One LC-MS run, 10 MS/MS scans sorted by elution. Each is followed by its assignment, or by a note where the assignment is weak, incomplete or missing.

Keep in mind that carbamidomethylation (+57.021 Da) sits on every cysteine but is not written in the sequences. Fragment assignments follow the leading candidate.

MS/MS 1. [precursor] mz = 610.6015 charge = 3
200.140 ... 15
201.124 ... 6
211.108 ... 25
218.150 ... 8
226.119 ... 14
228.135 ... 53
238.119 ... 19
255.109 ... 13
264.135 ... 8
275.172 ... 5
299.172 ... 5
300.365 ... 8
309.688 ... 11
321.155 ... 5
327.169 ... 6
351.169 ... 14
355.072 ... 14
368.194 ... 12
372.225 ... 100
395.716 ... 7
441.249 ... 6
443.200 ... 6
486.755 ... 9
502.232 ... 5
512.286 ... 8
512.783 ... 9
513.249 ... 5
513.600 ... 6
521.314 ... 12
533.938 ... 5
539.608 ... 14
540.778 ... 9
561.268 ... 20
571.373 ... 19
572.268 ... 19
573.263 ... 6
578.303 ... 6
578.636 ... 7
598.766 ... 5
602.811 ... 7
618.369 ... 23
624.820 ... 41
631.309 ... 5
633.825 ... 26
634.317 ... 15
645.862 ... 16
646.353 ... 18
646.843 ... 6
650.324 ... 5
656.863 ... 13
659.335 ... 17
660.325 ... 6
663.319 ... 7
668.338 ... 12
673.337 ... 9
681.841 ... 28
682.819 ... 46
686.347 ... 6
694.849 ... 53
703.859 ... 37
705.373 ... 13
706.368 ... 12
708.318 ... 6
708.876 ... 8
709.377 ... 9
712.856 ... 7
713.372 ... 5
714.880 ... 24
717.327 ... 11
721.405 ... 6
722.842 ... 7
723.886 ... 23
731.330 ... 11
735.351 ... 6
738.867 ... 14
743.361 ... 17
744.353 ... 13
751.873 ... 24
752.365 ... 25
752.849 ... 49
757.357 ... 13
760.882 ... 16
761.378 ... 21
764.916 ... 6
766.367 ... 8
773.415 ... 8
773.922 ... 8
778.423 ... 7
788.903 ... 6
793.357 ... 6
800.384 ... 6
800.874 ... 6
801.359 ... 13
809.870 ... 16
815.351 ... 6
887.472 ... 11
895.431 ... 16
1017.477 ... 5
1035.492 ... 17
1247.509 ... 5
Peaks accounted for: 218.150 is y2 +AK | 275.172 is y3 +G | 372.225 is y4 +P | 598.766 is y11++ | 682.819 is y13++ +PA | 228.135 is b2 +LN | 299.172 is b3 +A | 201.124 is y2-NH3 | 441.249 is y5-H3PO4 | 633.825 is y13-H3PO4++ | 717.327 is y14-H3PO4++ | 752.849 is y15-H3PO4++ | 809.870 is y16-H3PO4++ | 211.108 is b2-NH3 | 368.194 is b4-H3PO4 | 793.357 is b16-H3PO4++ | 200.140 is a2 | 226.119 is internal PGA
Rank 1: LNAS[Phospho]PAAREEATS[Phospho]PGAK
Probability correct: 0.85
Could also be: LNAS[Phospho]PAAREEAT[Phospho]SPGAK, probability 0.15
The site of the modification is ambiguous.
Chemical formula: C69H118N22O32P2
Monoisotopic mass: 1828.7758 Da
Species: Homo sapiens

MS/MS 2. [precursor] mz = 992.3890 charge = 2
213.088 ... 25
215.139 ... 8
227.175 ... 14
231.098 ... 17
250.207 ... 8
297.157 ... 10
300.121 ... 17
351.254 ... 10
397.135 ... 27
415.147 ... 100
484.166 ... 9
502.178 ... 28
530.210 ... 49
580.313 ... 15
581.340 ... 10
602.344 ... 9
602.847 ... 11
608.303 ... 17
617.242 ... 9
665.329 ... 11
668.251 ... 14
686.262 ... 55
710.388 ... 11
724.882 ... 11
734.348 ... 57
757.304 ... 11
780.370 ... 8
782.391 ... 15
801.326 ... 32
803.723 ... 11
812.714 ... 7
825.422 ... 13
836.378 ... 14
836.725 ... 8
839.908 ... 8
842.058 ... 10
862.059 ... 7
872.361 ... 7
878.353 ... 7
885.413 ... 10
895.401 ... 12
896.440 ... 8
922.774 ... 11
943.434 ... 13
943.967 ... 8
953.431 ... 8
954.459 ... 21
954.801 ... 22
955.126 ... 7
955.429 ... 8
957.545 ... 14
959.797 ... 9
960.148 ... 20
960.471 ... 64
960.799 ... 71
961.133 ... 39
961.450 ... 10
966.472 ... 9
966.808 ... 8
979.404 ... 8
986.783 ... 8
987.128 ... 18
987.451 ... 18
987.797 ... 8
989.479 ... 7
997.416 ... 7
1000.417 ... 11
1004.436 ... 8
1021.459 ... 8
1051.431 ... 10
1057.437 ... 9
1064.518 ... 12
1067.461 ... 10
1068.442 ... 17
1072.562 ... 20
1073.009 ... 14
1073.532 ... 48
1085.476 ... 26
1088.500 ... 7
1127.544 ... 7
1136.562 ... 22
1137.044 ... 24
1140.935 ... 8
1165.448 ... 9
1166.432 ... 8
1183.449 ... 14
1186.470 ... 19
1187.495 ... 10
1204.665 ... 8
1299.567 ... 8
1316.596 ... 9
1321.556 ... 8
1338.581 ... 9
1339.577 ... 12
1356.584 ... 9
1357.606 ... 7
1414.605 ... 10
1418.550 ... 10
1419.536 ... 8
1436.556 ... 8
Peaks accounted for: 231.098 is y2 +DP | 530.210 is y5 +PDS | 617.242 is y6 +S | 801.326 is y8 +PS | 872.361 is y9 +A | 1183.449 is b12 | 213.088 is y2-H2O | 300.121 is y3-H2O | 415.147 is y4-H2O | 686.262 is y7-H2O | 297.157 is b4-H3PO4 | 780.370 is b9-H3PO4 | 1085.476 is b12-H3PO4 | 1356.584 is b15-H3PO4 | 1436.556 is b15-H2O
Rank 1: LGGS[Phospho]PTNGNSM[Oxidation]APSSPDSDP
Probability correct: 0.70
Could also be: LGGSPT[Phospho]NGNSM[Oxidation]APSSPDSDP, probability 0.10; LGGSPTNGNS[Phospho]M[Oxidation]APSSPDSDP, probability 0.10
The site of the modification is ambiguous.

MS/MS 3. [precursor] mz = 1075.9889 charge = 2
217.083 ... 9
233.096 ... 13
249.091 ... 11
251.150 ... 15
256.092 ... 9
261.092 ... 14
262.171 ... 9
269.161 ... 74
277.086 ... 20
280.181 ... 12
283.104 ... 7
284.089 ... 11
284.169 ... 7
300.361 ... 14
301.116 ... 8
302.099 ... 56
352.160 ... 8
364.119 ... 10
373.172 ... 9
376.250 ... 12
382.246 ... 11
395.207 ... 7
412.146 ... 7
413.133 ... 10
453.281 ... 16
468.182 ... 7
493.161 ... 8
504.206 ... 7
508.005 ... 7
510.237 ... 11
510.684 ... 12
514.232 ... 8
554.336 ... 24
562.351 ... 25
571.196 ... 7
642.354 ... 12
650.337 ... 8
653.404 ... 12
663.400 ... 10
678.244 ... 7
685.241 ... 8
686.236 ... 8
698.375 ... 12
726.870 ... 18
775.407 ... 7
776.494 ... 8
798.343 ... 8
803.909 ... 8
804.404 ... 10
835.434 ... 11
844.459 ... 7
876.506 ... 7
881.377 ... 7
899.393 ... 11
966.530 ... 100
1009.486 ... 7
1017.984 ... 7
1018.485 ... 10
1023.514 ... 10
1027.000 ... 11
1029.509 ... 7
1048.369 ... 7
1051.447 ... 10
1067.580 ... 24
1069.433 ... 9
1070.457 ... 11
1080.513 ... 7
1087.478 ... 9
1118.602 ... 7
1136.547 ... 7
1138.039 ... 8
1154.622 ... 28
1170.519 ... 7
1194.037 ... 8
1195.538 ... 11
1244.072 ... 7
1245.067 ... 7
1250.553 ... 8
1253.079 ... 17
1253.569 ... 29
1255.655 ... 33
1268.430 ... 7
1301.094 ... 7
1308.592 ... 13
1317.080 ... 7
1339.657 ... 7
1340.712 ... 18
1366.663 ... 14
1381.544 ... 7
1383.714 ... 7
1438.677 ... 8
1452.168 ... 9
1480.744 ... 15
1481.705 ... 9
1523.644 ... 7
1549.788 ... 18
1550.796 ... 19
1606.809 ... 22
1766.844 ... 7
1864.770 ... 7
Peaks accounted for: 269.161 is y2 +HL | 382.246 is y3 +I | 453.281 is y4 +A | 554.336 is y5 +T | 653.404 is y6 +V | 966.530 is y9 +PTD | 1067.580 is y10 +T | 1154.622 is y11 +S | 1255.655 is y12 +T | 1383.714 is y13 +Q | 504.206 is b6 | 251.150 is y2-H2O | 726.870 is y14-H3PO4++ | 1549.788 is y15-H3PO4 | 775.407 is y15-H3PO4++ | 1606.809 is y16-H3PO4 | 803.909 is y16-H3PO4++ | 301.116 is b4-H2O | 798.343 is b9-H3PO4 | 899.393 is b10-H3PO4 | 1087.478 is b12-H3PO4 | 1027.000 is precursor-H3PO4++ | 804.404 is y16-H3PO4++ isotope | 1550.796 is y15-H3PO4 isotope
Rank 1: GSSSQGPS[Phospho]QTSTPTDVTAIHL
Probability correct: 0.99
Chemical formula: C85H140N25O38P
Monoisotopic mass: 2149.9529 Da
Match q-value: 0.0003
Species: Homo sapiens

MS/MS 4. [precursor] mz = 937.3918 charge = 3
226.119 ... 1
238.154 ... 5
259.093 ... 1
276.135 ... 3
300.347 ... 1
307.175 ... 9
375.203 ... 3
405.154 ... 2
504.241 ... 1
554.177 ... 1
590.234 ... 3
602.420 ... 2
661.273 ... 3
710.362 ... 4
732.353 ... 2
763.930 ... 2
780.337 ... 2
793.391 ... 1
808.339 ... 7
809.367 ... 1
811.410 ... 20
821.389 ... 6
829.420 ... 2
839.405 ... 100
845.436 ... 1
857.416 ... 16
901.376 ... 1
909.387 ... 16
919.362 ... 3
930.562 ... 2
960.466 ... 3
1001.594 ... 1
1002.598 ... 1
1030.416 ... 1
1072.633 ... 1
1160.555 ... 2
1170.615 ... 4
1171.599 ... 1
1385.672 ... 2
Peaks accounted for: 504.241 is y4 | 732.353 is y6 +EV | 845.436 is y7 +I | 960.466 is y8 +D | 1170.615 is y10 +PI | 259.093 is b2 +EE
Rank 1: EES[Phospho]EDELEEANGNNPIDIEVDQNK
Probability correct: 0.90
Chemical formula: C110H173N30O54P
Monoisotopic mass: 2809.1451 Da
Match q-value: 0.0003
Species: Homo sapiens

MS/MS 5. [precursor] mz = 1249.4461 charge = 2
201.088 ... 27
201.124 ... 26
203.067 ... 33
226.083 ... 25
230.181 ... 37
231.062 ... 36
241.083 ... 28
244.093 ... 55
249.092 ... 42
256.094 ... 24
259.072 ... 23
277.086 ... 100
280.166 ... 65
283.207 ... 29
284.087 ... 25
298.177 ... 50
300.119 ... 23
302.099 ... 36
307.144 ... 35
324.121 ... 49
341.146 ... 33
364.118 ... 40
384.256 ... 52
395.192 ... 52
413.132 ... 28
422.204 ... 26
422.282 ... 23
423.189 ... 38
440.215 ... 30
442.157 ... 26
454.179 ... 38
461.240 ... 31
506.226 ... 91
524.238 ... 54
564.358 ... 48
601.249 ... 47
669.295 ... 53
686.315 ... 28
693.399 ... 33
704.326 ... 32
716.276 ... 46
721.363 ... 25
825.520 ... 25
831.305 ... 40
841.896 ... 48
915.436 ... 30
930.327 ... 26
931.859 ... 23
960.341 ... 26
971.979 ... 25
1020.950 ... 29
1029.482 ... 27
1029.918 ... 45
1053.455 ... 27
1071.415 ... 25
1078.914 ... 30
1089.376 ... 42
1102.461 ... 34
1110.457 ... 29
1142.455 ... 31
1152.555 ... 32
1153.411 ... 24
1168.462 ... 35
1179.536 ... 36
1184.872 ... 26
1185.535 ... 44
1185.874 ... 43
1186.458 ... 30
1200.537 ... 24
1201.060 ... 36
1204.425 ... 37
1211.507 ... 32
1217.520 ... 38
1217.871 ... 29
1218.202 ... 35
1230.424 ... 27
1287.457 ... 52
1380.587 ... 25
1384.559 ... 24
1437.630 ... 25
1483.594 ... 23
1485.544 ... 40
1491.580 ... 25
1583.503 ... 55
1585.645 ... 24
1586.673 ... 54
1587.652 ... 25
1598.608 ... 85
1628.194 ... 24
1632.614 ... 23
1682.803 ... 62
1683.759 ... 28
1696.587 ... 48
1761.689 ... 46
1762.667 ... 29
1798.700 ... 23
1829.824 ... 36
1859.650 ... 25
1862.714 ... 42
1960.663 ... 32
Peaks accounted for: 307.144 is y2 +CK | 454.179 is y3 +M[Oxidation] | 601.249 is y4 +F | 716.276 is y5 +D | 831.305 is y6 +D | 960.341 is y7 +E | 1089.376 is y8 +E | 1204.425 is y9 +D | 244.093 is b2 +QD | 341.146 is b3 +P | 440.215 is b4 +V | 704.326 is b6 +TY | 1287.457 is y10-H3PO4 | 1583.503 is y12-H3PO4 | 1696.587 is y13-H3PO4 | 1859.650 is y14-H3PO4 | 930.327 is y14-H3PO4++ | 1078.914 is y17-H3PO4++ | 226.083 is b2-H2O | 324.121 is b3-NH3 | 422.204 is b4-H2O | 423.189 is b4-NH3 | 524.238 is b5-NH3 | 686.315 is b6-H2O | 280.166 is internal PVT-H2O | 298.177 is internal PVT | 461.240 is internal PVTY
Rank 1: QDPVTYIS[Phospho]ET[Phospho]DEEDDFM[Oxidation]CK
Probability correct: 0.99
Chemical formula: C97H146N22O47P2S2
Monoisotopic mass: 2496.8627 Da
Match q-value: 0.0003
Species: Homo sapiens

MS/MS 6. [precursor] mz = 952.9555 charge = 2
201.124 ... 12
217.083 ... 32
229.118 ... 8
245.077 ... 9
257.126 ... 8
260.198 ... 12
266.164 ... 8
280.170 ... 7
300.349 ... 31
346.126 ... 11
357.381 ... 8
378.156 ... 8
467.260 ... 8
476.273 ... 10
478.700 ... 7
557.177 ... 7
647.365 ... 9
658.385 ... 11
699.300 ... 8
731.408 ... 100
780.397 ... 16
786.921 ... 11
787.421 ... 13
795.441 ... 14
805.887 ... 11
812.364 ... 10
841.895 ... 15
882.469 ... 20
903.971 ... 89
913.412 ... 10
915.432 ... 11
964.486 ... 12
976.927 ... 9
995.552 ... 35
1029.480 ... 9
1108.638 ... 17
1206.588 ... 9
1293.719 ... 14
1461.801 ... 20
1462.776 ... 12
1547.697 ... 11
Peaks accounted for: 260.198 is y2 +LK | 476.273 is y4 +SE | 780.397 is y14++ | 217.083 is b2 +SE | 346.126 is b3 +E | 699.300 is b7 | 658.385 is y6-H3PO4 | 795.441 is y7-H3PO4 | 882.469 is y8-H3PO4 | 995.552 is y9-H3PO4 | 1108.638 is y10-H3PO4 | 1293.719 is y12-H3PO4 | 647.365 is y12-H3PO4++ | 1461.801 is y14-H3PO4 | 731.408 is y14-H3PO4++ | 903.971 is precursor-H3PO4++ | 201.124 is internal LS | 257.126 is internal AGQ | 467.260 is internal PAGQI
Rank 1: SEEPAGQILSHLS[Phospho]SELK
Probability correct: 0.90
Chemical formula: C78H130N21O32P
Monoisotopic mass: 1903.8928 Da
Species: Homo sapiens

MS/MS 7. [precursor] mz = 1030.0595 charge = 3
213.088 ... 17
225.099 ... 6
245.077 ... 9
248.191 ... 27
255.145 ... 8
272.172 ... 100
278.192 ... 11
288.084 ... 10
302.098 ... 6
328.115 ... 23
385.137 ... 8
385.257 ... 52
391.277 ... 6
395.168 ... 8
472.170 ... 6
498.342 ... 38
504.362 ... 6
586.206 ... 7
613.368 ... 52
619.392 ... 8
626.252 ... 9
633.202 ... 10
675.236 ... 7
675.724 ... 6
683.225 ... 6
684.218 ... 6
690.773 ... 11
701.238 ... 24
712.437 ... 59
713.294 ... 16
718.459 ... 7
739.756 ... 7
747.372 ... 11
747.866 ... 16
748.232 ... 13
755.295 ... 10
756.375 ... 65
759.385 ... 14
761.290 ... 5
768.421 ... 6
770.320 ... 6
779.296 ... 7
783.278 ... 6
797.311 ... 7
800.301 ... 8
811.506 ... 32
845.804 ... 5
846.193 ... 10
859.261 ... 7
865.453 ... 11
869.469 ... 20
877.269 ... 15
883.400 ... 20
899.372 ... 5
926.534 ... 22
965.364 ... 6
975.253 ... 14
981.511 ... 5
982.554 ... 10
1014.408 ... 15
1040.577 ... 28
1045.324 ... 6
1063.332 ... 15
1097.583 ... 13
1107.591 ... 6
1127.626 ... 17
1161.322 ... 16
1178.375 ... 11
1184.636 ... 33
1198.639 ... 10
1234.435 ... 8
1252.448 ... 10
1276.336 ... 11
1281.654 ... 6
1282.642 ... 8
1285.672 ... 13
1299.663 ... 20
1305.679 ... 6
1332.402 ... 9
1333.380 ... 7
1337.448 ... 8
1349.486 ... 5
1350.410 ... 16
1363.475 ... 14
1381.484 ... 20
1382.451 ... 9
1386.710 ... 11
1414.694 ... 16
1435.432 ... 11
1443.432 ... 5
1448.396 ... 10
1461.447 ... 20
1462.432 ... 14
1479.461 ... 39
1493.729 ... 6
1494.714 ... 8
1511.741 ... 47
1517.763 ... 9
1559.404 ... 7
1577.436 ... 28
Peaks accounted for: 272.172 is y2 +PR | 385.257 is y3 +L | 498.342 is y4 +L | 613.368 is y5 +D | 712.437 is y6 +V | 811.506 is y7 +V | 926.534 is y8 +D | 1040.577 is y9 +N | 1184.636 is y11 +GS | 1299.663 is y12 +D | 1414.694 is y13 +D | 1511.741 is y14 +P | 756.375 is y14++ | 225.099 is b2 +HS | 975.253 is b8 | 1161.322 is b10 +GE | 1276.336 is b11 +D | 1333.380 is b12 +G | 1448.396 is b13 +D | 1577.436 is b14 +E | 255.145 is y2-NH3 | 1281.654 is y12-H2O | 1282.642 is y12-NH3 | 1493.729 is y14-H2O | 1494.714 is y14-NH3 | 747.372 is y14-H2O++ | 747.866 is y14-NH3++ | 395.168 is b4-H3PO4 | 633.202 is b6-H3PO4 | 748.232 is b7-H3PO4 | 877.269 is b8-H3PO4 | 1063.332 is b10-H3PO4 | 1178.375 is b11-H3PO4 | 1350.410 is b13-H3PO4 | 1479.461 is b14-H3PO4 | 213.088 is internal PD | 245.077 is internal DE | 288.084 is internal DGD | 302.098 is internal DEG | 328.115 is internal PDD | 385.137 is internal PDDG | 472.170 is internal PDDGS
Rank 1: HSTS[Phospho]GT[Phospho]DEGEDGDEPDDGSNDVVDLLPR
Probability correct: 0.45
Could also be: HST[Phospho]SGT[Phospho]DEGEDGDEPDDGSNDVVDLLPR, probability 0.25; HST[Phospho]S[Phospho]GTDEGEDGDEPDDGSNDVVDLLPR, probability 0.15; HS[Phospho]TSGT[Phospho]DEGEDGDEPDDGSNDVVDLLPR, probability 0.10
The site of the modification is ambiguous.
Species: Homo sapiens

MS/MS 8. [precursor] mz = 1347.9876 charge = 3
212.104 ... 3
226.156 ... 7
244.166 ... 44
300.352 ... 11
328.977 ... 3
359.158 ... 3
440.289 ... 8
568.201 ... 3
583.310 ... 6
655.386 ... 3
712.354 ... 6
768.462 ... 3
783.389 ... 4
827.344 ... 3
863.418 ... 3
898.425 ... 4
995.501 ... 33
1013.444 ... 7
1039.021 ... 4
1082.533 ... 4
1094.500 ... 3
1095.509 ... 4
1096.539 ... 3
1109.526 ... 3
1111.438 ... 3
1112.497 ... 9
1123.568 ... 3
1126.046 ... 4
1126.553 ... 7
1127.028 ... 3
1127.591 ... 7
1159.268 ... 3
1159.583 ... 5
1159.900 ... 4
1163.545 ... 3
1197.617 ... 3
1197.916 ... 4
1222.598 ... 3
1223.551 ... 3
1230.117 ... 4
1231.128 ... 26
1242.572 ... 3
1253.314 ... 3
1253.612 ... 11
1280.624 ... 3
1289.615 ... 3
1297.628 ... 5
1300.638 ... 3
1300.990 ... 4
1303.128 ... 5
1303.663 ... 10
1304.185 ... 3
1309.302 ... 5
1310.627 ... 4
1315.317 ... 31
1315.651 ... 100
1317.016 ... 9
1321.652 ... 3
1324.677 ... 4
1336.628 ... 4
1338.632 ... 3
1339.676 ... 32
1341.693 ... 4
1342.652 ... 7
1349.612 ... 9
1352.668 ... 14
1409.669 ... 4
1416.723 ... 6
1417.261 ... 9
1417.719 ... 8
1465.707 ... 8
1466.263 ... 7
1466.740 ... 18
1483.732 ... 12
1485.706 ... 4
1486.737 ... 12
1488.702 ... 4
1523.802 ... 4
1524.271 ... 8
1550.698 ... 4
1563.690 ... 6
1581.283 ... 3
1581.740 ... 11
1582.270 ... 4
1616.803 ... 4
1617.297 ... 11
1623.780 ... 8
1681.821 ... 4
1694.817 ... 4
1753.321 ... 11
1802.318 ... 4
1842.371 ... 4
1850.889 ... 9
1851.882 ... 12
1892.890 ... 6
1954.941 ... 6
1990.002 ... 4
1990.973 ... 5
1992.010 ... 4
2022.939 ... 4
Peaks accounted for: 244.166 is y2 +PK | 440.289 is y4 +PV | 655.386 is y6 +TN | 768.462 is y7 +I | 1127.591 is y10 +ETE | 1339.676 is y12 +PD | 1486.737 is y13 +F | 1623.780 is y14 +H | 1990.002 is y18 | 995.501 is y18++ | 1039.021 is y19++ +S | 1082.533 is y20++ +S | 1126.046 is y21++ +S | 1231.128 is y23++ +PL | 1352.668 is y26++ +GSV | 1416.723 is y27++ +K | 1466.263 is y28++ +V | 1523.802 is y29++ +D | 1581.283 is y30++ +D | 1616.803 is y31++ +A | 568.201 is b5 | 1111.438 is b10 | 226.156 is y2-H2O | 1321.652 is y12-H2O | 1222.598 is y23-NH3++ | 1315.651 is y25-NH3++ | 583.310 is b6-H3PO4 | 712.354 is b7-H3PO4 | 783.389 is b8-H3PO4 | 898.425 is b9-H3PO4 | 1013.444 is b10-H3PO4 | 1112.497 is b11-H3PO4 | 1297.628 is b13-H3PO4 | 1483.732 is b15-H3PO4 | 1563.690 is b15-H2O | 1954.941 is b20-H3PO4 | 1303.128 is b26-H3PO4++ | 1850.889 is b36-H3PO4++ | 1315.317 is precursor-H3PO4+++ | 212.104 is internal NP | 359.158 is internal SSSP | 1126.553 is y21++ isotope | 1617.297 is y31++ isotope
Rank 1: S[Phospho]VVSDLEADDVKGSVPLSSSPPATHFPDETEITNPVPK
Probability correct: 0.55
Could also be: SVVS[Phospho]DLEADDVKGSVPLSSSPPATHFPDETEITNPVPK, probability 0.45
The site of the modification is ambiguous.
Species: Homo sapiens

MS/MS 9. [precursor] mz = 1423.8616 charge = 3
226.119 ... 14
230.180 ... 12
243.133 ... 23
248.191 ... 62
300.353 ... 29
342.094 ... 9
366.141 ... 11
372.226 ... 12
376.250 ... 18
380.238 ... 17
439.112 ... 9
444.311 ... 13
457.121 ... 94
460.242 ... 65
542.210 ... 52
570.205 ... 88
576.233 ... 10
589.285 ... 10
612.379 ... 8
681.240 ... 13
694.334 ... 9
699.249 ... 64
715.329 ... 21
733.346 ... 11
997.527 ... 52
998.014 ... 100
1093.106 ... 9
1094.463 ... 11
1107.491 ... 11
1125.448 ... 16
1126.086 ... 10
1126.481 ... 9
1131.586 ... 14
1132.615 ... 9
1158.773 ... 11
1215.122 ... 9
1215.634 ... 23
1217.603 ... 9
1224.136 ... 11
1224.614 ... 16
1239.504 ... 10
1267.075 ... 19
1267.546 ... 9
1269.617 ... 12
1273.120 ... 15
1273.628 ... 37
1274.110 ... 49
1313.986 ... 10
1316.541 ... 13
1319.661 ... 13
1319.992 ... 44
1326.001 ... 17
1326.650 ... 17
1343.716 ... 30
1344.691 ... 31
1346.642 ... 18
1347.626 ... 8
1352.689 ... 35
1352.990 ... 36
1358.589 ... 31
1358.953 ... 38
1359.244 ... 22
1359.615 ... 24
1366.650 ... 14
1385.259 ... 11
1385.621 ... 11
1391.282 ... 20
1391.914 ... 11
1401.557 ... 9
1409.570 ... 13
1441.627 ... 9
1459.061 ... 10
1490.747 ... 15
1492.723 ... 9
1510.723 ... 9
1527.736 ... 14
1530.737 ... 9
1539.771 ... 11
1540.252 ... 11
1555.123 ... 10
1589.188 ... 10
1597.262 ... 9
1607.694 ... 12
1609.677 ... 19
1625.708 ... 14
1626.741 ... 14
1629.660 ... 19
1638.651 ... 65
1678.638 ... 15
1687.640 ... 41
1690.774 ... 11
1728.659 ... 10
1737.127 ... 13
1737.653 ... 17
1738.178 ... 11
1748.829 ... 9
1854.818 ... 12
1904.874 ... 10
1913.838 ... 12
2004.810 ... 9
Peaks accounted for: 460.242 is y4 | 589.285 is y5 +E | 342.094 is b3 +[Gln->pyro-Glu]-QDD | 457.121 is b4 +D | 570.205 is b5 +L | 699.249 is b6 +E | 1401.557 is b23++ | 715.329 is y7-H3PO4 | 1687.640 is y29-H3PO4++ | 439.112 is b4-H2O | 681.240 is b6-H2O | 542.210 is a5 | 576.233 is internal PAYED
Rank 1: [Gln->pyro-Glu]-QDDDLEVPAYEDIFRDEEEDEEHSGNDS[Phospho]DGS[Phospho]EPSEK
Probability correct: 0.40
Could also be: [Gln->pyro-Glu]-QDDDLEVPAYEDIFRDEEEDEEHS[Phospho]GNDS[Phospho]DGSEPSEK, probability 0.20; [Gln->pyro-Glu]-QDDDLEVPAYEDIFRDEEEDEEHS[Phospho]GNDSDGS[Phospho]EPSEK, probability 0.15; anything else, probability 0.25
The site of the modification is ambiguous.

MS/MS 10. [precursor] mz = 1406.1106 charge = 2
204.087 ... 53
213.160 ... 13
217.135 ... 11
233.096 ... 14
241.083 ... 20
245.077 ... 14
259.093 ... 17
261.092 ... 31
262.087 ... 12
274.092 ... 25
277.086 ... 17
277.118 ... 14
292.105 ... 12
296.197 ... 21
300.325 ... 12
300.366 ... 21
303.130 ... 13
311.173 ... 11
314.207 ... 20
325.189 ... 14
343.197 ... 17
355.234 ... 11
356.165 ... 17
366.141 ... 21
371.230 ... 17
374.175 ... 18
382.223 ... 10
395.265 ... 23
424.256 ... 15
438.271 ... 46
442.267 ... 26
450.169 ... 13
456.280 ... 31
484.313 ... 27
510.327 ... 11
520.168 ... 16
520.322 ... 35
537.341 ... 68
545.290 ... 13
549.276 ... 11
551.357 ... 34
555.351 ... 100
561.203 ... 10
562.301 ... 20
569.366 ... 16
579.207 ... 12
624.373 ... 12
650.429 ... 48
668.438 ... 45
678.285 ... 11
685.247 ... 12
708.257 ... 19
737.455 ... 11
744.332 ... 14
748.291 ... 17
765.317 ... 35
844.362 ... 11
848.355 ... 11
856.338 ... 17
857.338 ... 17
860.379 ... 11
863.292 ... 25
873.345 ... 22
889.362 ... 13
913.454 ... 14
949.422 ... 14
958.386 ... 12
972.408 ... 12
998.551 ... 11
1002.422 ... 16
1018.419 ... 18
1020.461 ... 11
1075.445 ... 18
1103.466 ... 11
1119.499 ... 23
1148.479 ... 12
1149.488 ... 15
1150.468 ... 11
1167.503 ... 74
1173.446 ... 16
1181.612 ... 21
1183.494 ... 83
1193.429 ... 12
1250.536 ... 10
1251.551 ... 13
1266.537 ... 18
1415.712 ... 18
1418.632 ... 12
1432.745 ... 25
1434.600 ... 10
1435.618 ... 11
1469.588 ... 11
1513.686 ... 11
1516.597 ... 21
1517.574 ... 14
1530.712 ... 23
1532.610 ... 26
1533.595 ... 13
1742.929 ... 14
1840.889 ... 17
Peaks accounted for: 685.247 is y5 | 873.345 is y7 +ST | 972.408 is y8 +V | 1183.494 is y10 +PN | 1532.610 is y13 +PAT[Phospho] | 213.160 is b2 +IV | 314.207 is b3 +T | 484.313 is b5 +VA | 555.351 is b6 +A | 668.438 is b7 +I | 998.551 is b10 +SQD | 277.118 is y2-H2O | 1119.499 is y10-CH4SO | 1266.537 is y11-H3PO4 | 296.197 is b3-H2O | 395.265 is b4-H2O | 537.341 is b6-H2O | 650.429 is b7-H2O | 737.455 is b8-H2O | 1181.612 is b12-H3PO4 | 1530.712 is b15-H3PO4 | 1840.889 is b18-H3PO4 | 303.130 is internal STN | 311.173 is internal PNV | 343.197 is internal TVAA | 355.234 is internal VAAI | 371.230 is internal VTVA | 450.169 is internal STNM[Oxidation] | 520.168 is internal NM[Oxidation]EE
Rank 1: IVTVAAISQDS[Phospho]NPAT[Phospho]PNVSTNM[Oxidation]EEF
Probability correct: 0.90
Chemical formula: C112H181N29O49P2S
Monoisotopic mass: 2810.1759 Da
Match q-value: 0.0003
Species: Homo sapiens

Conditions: This one is from Homo sapiens. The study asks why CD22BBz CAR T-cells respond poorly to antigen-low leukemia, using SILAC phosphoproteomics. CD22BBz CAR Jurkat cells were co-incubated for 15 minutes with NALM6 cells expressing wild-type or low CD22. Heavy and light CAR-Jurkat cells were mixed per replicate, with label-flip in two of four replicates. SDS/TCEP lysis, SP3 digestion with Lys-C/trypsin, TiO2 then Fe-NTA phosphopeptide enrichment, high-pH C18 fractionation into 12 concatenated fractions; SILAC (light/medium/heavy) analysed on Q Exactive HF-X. Conditions of this sample: strain: Jurkat (CD22BBz CAR clone) co-incubated with NALM6; material: cells; time: 15 min co-incubation; extract: phosphopeptides (TiO2 and Fe-NTA enrichment); fraction: high pH fraction 6. Proteolysis was carried out with trypsin. Fragment spectra were generated by HCD and measured on Q Exactive HF-X.